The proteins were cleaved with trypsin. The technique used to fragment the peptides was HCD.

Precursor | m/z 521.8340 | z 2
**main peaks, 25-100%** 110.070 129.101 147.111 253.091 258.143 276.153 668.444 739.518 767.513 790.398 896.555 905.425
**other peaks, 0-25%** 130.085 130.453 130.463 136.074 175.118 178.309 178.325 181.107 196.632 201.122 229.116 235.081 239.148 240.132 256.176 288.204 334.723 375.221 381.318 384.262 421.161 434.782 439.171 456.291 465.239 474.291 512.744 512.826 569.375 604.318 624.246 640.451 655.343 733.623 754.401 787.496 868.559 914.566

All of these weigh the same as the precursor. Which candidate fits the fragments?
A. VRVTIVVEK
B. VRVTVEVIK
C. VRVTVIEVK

Answer A: VRVTIVVEK.

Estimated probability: 99%
Identified fragments:
y1-18: 129.101
y1-17: 130.085
y1: 147.111
internal VT: 201.122
internal VE: 229.116
b2-17: 239.148
b2: 256.176
y2-18: 258.143
y2: 276.153
b6^2: 334.723
y3: 375.221
b7^2: 384.262
b4: 456.291
y4: 474.291
prec-18^2: 512.826
b5: 569.375
a6: 640.451
b6: 668.444
a7: 739.518
b7: 767.513
y7: 787.496
a8: 868.559
b8: 896.555